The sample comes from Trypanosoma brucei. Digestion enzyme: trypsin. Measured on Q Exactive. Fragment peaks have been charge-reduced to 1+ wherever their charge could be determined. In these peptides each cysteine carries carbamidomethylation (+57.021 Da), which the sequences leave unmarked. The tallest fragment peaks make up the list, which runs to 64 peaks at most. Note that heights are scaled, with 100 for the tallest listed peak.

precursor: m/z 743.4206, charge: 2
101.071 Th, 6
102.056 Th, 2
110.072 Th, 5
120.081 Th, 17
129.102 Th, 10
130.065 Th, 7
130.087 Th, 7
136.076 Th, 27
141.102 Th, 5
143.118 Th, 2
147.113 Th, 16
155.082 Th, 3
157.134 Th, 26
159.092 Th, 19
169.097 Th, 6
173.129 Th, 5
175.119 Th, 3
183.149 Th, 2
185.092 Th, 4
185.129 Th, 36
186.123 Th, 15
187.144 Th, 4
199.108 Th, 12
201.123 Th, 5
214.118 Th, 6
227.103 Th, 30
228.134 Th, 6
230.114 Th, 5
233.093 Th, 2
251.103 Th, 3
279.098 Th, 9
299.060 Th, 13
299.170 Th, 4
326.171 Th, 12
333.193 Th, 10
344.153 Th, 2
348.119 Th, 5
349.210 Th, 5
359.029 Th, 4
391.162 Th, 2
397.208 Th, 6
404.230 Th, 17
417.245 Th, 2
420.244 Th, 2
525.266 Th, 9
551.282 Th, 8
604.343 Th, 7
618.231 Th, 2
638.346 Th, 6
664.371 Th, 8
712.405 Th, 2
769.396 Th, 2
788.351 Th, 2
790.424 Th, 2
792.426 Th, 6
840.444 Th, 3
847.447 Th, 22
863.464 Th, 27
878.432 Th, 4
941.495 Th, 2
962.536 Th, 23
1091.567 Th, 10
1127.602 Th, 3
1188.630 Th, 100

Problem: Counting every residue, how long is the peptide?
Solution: The peptide has 14 residues.

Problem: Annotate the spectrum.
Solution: 101.071 = imm Q; 102.056 = imm E; 129.102 = y1-H2O+; 130.087 = y1-NH3+; 147.113 = y1+; 157.134 = a2+; 185.129 = b2+; 199.108 = int. PE-CO; 227.103 = int. PE; 299.170 = int. VAQ; 326.171 = int. PEV; 349.210 = y3+; 397.208 = int. PEVA; 420.244 = y4+; 525.266 = int. PEVAQ; 551.282 = y5+; 664.371 = y6+; 792.426 = y7+; 863.464 = y8+; 962.536 = y9+; 1091.567 = y10+; 1188.630 = y11+

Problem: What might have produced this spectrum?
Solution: AIIPEVAQIMATTK
Certainty: 99%